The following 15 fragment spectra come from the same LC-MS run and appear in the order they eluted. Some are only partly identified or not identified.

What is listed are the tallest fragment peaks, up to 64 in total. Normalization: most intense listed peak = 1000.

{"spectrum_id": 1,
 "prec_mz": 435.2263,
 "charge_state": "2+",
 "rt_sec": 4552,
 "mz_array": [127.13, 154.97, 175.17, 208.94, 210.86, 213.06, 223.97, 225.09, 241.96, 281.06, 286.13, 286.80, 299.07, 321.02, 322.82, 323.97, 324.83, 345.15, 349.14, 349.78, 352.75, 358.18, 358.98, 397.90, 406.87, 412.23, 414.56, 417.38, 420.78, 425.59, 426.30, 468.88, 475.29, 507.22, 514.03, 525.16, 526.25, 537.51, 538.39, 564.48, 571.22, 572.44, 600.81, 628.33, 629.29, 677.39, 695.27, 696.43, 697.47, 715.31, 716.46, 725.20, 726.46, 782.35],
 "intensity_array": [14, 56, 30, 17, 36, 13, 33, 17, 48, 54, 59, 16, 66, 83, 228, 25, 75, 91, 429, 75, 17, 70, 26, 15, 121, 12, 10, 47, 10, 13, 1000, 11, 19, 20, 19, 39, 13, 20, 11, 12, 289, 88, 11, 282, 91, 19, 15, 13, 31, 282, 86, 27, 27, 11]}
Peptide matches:
  GPSGLP(+15.99)GP(+15.99)R | 45%
  GSPGLP(+15.99)GP(+15.99)R | 30%
  anything else | 25%
These differ by one swap of neighbours.
Interpreted peaks for the first candidate:
b_2 154.97
y_1 175.17
b_3-H2O 223.97
b_3 241.96
b_4-H2O 281.06
y_5++ 286.13
b_4 299.07
y_3 345.15
y_7-H2O++ 349.14
y_7++ 358.18
y_8++ 406.87
precursor-H2O++ 426.30
b_6-H2O 507.22
b_6 525.16
b_6 13C 526.25
y_5 571.22
y_6 628.33
y_6 13C 629.29
y_7 715.31
y_7 13C 716.46

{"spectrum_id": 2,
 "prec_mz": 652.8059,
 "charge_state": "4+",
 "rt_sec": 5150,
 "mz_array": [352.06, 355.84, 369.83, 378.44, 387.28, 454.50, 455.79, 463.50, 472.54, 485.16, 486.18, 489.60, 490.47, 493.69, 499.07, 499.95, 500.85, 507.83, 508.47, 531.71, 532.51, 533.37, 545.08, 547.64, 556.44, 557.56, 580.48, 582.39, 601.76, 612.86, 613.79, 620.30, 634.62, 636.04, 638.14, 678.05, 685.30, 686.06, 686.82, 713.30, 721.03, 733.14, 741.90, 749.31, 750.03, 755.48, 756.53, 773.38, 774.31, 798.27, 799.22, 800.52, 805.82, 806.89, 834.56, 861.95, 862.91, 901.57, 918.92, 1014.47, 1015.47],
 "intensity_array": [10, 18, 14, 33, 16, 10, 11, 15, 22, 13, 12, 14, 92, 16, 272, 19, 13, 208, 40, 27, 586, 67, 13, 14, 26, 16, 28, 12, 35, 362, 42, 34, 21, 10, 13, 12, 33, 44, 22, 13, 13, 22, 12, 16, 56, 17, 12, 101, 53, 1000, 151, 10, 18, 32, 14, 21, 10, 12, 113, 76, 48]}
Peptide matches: unidentified

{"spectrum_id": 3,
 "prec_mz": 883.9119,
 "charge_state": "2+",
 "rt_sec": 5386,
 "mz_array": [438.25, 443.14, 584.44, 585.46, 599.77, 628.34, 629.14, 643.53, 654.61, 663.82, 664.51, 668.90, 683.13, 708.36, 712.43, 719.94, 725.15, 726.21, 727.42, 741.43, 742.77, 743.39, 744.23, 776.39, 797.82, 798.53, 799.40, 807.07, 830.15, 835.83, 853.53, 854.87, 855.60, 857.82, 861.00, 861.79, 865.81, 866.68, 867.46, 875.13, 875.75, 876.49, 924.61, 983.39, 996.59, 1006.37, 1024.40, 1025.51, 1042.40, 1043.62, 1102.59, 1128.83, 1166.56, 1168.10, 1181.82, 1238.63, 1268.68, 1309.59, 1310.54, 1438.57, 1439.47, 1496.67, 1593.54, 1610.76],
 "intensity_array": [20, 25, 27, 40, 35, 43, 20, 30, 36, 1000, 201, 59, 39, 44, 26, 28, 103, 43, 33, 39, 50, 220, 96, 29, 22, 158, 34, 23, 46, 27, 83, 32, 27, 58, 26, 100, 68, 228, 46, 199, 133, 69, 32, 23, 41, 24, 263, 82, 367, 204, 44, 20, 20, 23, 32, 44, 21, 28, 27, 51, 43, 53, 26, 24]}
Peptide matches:
  GPNGDAGRP(+15.99)GEP(+15.99)GLMGPR | 35%
  anything else | 65%
Interpreted peaks:
y_4-NH3 443.14
y_11++ 599.77
y_12++ 628.34
y_13++ 663.82
b_8-NH3 708.36
b_8 725.15
b_8 13C 726.21
y_7 743.39
y_7 13C 744.23
precursor-H2O++ 875.13
precursor-NH3++ 875.75
b_11-H2O 1006.37
b_11 1024.40
b_11 13C 1025.51
y_10 1042.40
y_12-NH3 1238.63
y_13-NH3 1309.59
y_13-NH3 13C 1310.54
b_15 1438.57
b_15 13C 1439.47

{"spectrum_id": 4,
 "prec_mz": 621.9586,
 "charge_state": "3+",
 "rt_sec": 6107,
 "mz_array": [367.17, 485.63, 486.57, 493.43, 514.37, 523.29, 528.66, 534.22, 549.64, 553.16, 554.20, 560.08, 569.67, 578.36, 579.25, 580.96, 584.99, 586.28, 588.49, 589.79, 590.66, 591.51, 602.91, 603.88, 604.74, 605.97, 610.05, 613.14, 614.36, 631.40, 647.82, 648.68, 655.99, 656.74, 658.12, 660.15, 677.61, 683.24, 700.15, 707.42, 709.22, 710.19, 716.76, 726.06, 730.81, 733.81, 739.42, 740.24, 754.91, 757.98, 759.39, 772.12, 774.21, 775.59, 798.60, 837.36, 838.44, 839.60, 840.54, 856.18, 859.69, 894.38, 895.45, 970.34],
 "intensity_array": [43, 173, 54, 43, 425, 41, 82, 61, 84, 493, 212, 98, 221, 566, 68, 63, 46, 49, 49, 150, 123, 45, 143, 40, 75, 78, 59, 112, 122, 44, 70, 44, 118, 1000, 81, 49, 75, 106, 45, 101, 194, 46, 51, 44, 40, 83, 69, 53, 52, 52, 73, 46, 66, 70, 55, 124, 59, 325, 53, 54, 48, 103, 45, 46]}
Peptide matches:
  GEP(+15.99)GPVGVQGPP(+15.99)GP(+15.99)AGEEGK | 20%
  GEP(+15.99)GPVGVQGP(+15.99)P(+15.99)GPAGEEGK | 15%
  anything else | 65%
The site of the modification is ambiguous.
Interpreted peaks for the first candidate:
y_10++ 485.63
y_11++ 514.37
b_6 553.16
b_6 13C 554.20
y_12-NH3++ or y_12-H2O++ 569.67
y_12++ 578.36
y_14++ 656.74
b_8 709.22
b_8 13C 710.19
b_9 837.36
b_9 13C 838.44
y_18++ 839.60
b_10 894.38
b_10 13C 895.45
y_10 970.34

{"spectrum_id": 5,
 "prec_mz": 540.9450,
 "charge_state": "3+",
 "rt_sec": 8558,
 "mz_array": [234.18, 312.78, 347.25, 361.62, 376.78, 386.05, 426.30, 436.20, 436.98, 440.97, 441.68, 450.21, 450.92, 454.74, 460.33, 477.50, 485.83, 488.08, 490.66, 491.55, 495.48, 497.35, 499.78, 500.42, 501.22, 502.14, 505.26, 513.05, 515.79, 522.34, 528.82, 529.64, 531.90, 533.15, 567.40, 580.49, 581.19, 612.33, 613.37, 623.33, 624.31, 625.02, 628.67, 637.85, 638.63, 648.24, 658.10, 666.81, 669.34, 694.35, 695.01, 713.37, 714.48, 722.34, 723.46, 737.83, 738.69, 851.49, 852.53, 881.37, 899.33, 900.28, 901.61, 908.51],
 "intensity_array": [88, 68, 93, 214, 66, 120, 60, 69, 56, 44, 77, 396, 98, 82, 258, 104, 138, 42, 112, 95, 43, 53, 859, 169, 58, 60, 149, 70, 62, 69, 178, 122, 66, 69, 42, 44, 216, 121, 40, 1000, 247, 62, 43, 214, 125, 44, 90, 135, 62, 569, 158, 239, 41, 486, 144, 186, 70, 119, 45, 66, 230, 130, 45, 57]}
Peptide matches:
  PHTEFTGEVYILSK | 99%
PTMs: none
Precursor mass error: -3.9 ppm
Cleavages seen: 9 of 13
Interpreted peaks:
y_2 234.18
y_3 347.25
b_7++ 386.05
y_7++ 426.30
b_8++ 450.21
y_8++ 454.74
y_4 460.33
b_9++ 499.78
y_9++ 505.26
b_10++ 581.19
b_5 612.33
b_5 13C 613.37
y_5 623.33
y_5 13C 624.31
b_11++ 637.85
b_12++ or y_12++ 694.35
b_6 713.37
b_6 13C 714.48
y_6 722.34
y_6 13C 723.46
b_13++ 737.83
y_7 851.49
y_7 13C 852.53
b_8-H2O 881.37
b_8 899.33
b_8 13C 900.28
y_8 908.51

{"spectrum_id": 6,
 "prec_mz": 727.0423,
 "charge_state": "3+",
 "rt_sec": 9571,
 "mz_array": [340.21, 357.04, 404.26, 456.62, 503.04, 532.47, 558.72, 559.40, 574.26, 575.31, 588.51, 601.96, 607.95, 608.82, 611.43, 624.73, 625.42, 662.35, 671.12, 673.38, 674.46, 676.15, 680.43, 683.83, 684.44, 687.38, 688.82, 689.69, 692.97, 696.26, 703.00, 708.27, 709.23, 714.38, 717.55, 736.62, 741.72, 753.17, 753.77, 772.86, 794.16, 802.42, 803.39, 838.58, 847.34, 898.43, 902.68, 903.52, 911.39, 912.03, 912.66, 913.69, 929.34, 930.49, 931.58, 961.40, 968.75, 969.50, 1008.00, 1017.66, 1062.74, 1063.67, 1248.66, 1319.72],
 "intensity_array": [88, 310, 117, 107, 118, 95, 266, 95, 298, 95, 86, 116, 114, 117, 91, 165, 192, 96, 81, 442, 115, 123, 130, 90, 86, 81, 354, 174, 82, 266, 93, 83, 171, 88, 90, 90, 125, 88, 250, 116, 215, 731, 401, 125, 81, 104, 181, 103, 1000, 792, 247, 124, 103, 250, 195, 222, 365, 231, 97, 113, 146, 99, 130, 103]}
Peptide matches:
  AGLDPNKPPATWQEVAVDAAK at M+1 | 99%
PTMs: none
Cleavages seen: 10 of 20
Interpreted peaks:
b_4 357.04
y_4 404.26
y_10++ 558.72
y_6 574.26
y_6 13C 575.31
b_12++ 624.73
y_7 673.38
y_7 13C 674.46
b_13++ 688.82
b_7 696.26
y_8 802.42
y_8 13C 803.39
b_16++ 838.58
y_17++ 911.39
y_9 930.49
y_18++ 968.75
b_12 1248.66

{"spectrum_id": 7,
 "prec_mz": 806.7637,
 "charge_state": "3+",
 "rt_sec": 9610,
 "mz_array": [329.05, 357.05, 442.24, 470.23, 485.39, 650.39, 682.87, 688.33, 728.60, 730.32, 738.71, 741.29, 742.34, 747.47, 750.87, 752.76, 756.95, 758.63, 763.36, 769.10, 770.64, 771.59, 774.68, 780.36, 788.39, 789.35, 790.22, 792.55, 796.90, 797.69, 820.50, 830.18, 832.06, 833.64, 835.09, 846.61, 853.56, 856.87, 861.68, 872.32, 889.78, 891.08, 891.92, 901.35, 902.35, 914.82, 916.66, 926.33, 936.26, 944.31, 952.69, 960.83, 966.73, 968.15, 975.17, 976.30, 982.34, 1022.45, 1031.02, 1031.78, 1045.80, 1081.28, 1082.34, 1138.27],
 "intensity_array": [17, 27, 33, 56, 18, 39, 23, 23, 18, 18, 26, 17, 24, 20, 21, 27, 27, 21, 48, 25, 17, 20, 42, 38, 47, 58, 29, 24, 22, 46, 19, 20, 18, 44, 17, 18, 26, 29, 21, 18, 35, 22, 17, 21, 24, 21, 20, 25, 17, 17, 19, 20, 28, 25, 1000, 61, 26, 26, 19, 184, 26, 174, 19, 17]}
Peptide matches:
  SGIVIPDAAAEKPDQGEVLAVGPGK | 90%
PTMs: none
Precursor mass error: -4.5 ppm
Cleavages seen: 5 of 24
Termini: one end was not made by the enzyme
Interpreted peaks:
b_5 470.23
b_14++ 682.87
y_17++ 833.64
y_20++ 975.17
y_21++ 1031.78
y_22++ 1081.28

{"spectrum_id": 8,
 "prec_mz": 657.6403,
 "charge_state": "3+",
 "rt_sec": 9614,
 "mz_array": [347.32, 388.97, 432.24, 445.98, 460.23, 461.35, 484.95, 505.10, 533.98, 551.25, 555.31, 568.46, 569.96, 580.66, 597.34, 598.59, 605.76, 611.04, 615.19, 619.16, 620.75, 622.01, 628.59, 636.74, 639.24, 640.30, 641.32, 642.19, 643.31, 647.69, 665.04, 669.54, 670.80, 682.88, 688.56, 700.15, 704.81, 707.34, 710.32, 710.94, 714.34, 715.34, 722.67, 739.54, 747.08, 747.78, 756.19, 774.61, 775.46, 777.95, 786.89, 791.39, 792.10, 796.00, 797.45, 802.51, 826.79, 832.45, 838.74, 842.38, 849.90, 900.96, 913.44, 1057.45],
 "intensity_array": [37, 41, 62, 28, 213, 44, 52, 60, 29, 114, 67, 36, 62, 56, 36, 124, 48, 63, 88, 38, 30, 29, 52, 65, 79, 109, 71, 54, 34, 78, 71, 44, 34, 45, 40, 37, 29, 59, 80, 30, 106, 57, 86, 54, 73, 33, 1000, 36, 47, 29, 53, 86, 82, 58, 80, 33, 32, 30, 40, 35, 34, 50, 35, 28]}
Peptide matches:
  LGFAAPMSGPQAQYGTDMK at M+1 | 99%
PTMs: none
Cleavages seen: 8 of 18
Interpreted peaks:
b_5 460.23
b_5 13C 461.35
y_5 551.25
y_11++ 598.59
y_6 714.34
y_6 13C 715.34
y_14++ 756.19
b_8 775.46
y_15++ 791.39
b_9 832.45
y_7 842.38
y_8 913.44
b_11 1057.45

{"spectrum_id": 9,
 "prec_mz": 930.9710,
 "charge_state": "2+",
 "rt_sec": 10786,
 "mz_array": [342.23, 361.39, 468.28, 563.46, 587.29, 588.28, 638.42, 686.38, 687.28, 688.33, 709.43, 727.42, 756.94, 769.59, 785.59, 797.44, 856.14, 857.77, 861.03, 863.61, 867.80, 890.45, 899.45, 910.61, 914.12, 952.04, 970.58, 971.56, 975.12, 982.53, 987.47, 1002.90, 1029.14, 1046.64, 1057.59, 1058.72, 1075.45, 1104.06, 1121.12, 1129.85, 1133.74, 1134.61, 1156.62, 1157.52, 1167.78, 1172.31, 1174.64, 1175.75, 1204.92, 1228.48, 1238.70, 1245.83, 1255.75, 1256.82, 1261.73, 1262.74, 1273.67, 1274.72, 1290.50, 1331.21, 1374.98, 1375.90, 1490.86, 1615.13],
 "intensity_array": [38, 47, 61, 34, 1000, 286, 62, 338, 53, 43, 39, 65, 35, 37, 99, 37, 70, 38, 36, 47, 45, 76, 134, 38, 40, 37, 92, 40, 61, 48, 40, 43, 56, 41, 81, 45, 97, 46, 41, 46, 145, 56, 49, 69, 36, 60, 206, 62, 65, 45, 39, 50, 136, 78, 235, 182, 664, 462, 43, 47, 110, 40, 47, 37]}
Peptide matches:
  EGAIDLGAYNAVVPEDVK at M+1 | 99%
PTMs: none
Cleavages seen: 8 of 17
Interpreted peaks:
y_3 361.39
b_5-H2O 468.28
y_5 587.29
y_5 13C 588.28
b_7-H2O 638.42
y_6 686.38
y_6 13C 687.28
b_8-H2O 709.43
b_8 727.42
y_7 785.59
b_9 890.45
y_9 970.58
y_9 13C 971.56
b_10-NH3 987.47
b_11-H2O 1057.59
b_11-H2O 13C 1058.72
b_11 1075.45
y_10 1133.74
y_10 13C 1134.61
b_12-H2O 1156.62
b_12-NH3 1157.52
b_12 1174.64
b_12 13C 1175.75
b_13-H2O 1255.75
y_12 1261.73
y_12 13C 1262.74
b_13 1273.67
b_13 13C 1274.72
y_13 1374.98
y_13 13C 1375.90

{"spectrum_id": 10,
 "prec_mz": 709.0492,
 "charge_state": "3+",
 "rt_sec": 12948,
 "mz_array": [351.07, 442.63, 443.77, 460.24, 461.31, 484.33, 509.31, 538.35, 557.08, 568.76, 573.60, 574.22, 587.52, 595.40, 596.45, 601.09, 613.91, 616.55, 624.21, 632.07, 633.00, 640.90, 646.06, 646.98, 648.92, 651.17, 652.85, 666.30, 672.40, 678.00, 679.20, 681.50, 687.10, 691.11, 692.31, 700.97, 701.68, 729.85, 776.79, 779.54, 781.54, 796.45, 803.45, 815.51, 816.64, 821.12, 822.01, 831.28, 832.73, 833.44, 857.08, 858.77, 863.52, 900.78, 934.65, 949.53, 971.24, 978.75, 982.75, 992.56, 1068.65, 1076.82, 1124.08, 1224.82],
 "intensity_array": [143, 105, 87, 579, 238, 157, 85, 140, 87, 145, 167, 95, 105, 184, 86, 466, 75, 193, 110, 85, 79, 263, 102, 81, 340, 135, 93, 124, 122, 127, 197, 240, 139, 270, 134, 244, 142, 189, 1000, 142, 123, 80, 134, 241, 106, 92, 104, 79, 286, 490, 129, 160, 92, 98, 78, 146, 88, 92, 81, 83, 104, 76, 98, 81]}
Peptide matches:
  AIGLEPALNMIVSGNAIPSEK at M+1 | 50%
  anything else | 50%
Interpreted peaks:
y_4 460.24
y_4 13C 461.31
b_5 484.33
b_16++ 776.79
y_8 815.51
y_8 13C 816.64
y_16++ 821.12
b_17++ 833.44

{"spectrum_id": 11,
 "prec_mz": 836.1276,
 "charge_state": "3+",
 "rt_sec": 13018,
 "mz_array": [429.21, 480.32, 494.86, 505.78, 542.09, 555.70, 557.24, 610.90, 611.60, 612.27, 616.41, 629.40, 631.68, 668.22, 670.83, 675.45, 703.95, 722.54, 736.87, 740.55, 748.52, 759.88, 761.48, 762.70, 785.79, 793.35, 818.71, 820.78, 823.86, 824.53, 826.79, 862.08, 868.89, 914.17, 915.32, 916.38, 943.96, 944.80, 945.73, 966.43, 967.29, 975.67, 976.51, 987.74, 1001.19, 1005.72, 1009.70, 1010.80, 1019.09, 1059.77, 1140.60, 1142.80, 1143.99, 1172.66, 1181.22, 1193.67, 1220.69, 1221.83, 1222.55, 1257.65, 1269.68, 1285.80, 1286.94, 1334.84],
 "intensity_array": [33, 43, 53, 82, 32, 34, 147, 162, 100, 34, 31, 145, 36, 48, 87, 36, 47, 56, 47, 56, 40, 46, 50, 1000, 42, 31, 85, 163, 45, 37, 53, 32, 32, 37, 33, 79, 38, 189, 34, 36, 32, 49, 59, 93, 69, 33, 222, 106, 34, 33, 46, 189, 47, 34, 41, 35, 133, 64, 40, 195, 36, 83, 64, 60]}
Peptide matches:
  MADKPIIFALANPNPEILPELAK at M+1 | 90%
PTMs: none
Cleavages seen: 6 of 22
Interpreted peaks:
y_9++ 505.78
y_5 557.24
y_11++ 610.90
y_21-H2O+++ 762.70
b_16++ 862.08
b_9 987.74
y_9 1009.70
y_9 13C 1010.80
y_11 1220.69
y_11 13C 1221.83
b_12 1285.80
b_12 13C 1286.94
y_12 1334.84

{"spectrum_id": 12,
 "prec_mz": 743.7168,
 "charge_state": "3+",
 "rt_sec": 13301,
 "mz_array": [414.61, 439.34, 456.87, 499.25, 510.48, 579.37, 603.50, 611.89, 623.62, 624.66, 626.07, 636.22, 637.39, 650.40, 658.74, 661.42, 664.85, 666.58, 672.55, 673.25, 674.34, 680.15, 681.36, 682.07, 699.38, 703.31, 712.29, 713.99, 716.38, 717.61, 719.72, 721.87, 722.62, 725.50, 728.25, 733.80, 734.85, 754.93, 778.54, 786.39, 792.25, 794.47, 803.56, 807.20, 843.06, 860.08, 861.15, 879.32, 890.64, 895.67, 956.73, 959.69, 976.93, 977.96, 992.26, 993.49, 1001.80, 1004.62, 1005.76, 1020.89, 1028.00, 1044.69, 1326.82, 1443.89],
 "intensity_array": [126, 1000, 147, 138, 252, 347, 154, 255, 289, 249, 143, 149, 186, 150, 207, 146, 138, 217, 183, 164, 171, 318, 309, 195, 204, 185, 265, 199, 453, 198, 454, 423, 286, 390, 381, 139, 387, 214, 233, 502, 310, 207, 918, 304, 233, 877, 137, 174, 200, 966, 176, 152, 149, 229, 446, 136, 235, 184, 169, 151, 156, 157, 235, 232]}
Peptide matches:
  VQLDAFNAGQIDAVYLAYTR at M+1 | 90%
PTMs: none
Cleavages seen: 10 of 19
Interpreted peaks:
y_3 439.34
y_4 510.48
b_11++ 579.37
y_5 623.62
b_13++ 672.55
b_6 674.34
b_14++ 721.87
y_6 786.39
b_15++ 803.56
b_16++ 860.08
b_17++ 895.67
y_8 956.73
b_19++ 1028.00
b_10 1044.69

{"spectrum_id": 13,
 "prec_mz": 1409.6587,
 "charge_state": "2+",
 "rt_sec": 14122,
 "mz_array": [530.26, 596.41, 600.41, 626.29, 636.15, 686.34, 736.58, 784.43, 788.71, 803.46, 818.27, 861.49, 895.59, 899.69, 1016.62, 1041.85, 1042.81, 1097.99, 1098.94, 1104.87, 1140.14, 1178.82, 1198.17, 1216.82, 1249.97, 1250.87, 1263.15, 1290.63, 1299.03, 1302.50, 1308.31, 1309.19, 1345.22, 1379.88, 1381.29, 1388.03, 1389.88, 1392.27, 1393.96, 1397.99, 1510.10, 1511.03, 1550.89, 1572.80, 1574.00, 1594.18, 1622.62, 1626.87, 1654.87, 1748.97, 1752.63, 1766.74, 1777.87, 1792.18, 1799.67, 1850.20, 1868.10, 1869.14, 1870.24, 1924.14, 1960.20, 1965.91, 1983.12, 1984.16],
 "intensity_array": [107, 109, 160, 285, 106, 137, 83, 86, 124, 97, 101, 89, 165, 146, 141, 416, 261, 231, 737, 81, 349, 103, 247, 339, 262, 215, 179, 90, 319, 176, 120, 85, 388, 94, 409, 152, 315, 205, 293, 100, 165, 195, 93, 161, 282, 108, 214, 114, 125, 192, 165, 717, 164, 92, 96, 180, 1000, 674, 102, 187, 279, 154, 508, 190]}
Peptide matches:
  GFGFITPDDGGEDLFAHFSAINSAGFK at M+1 | 50%
  GFGFITPDDGGEDLFAHFSAINASGFK at M+1 | 40%
More than one peptide fits the precursor and some of the fragments.
Interpreted peaks for the first candidate:
y_7 736.58
y_10 1041.85
y_10 13C 1042.81
y_11 1178.82
y_12 1249.97
y_12 13C 1250.87
b_13-H2O 1290.63
y_13-NH3 1379.88
y_14 1510.10
b_15-H2O 1550.89
y_18 1868.10
y_18 13C 1869.14
b_18 1924.14
y_19 1983.12
y_19 13C 1984.16

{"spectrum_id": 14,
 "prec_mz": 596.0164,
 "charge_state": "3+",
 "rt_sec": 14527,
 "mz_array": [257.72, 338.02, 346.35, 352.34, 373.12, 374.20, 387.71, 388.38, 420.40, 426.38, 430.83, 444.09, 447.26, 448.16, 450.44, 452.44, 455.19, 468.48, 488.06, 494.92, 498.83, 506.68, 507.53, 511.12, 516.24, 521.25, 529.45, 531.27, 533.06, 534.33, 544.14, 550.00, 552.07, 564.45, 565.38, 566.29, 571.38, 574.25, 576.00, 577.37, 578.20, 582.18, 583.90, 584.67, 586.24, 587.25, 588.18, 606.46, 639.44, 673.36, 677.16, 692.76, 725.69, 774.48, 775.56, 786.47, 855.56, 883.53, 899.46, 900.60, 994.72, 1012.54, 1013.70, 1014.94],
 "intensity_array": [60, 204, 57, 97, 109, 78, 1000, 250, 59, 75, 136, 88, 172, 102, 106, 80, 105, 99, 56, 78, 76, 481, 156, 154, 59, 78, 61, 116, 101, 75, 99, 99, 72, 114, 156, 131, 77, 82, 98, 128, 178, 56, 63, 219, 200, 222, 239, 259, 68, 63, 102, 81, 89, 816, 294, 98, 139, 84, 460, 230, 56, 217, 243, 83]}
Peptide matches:
  IGLNAGLFLIPAGFINR | 90%
PTMs: none
Precursor mass error: -1.5 ppm
Cleavages seen: 6 of 16
Interpreted peaks:
y_7++ 387.71
b_9++ 450.44
b_10++ 506.68
y_4-H2O 531.27
y_10++ 574.25
y_5 606.46
b_7 639.44
b_14++ 692.76
y_7 774.48
y_7 13C 775.56
b_8 786.47
b_9 899.46
b_9 13C 900.60
b_10 1012.54

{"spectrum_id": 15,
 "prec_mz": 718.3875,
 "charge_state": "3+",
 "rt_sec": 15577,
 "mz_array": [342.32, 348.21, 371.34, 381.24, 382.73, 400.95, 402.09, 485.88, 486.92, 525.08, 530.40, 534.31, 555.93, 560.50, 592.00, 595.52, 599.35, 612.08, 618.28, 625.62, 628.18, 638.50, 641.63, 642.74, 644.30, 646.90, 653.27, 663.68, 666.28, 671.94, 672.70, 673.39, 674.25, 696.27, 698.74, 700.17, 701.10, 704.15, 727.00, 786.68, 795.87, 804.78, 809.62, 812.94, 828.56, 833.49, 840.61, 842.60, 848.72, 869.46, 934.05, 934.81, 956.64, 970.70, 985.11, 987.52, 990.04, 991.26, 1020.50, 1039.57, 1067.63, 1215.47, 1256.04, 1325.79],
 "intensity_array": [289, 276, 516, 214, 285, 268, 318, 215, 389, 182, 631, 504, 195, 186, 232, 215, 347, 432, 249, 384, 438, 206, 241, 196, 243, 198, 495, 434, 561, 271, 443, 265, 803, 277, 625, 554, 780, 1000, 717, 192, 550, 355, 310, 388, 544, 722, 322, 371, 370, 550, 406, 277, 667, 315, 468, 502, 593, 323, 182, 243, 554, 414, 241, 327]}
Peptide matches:
  IAWIDPLSGLMGALGQNQLR | 90%
PTMs: none
Precursor mass error: -2.6 ppm
Cleavages seen: 11 of 19
Interpreted peaks:
b_3 371.34
b_10-H2O++ 525.08
y_4 530.40
b_5 or b_11++ 599.35
b_12++ 628.18
b_13++ 663.68
b_6 696.27
b_7 809.62
y_7 828.56
b_17++ 869.46
y_9 956.64
y_18++ 985.11
b_19++ 990.04
y_19++ 1020.50
b_13 1325.79

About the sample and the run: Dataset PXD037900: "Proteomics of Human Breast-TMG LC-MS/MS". The study characterises the proteome of decellularized normal human breast tissue extracellular matrix and the tissue matrix gel hydrogel derived from it, to check that the hydrogel preserves native matrix proteins, especially collagens. Breast tissue from two mastectomy patients was decellularized, freeze-dried and analysed by LC-MS/MS. These runs cover the decellularized matrix samples. Sample conditions: organism: Homo sapiens; material: decellularized breast tissue extracellular matrix; method: nanoLC-MS/MS, LTQ-Orbitrap Elite. Enzymatic digestion was performed using trypsin. Fragmented using CID. Fragment m/z values are accurate only to about 0.5.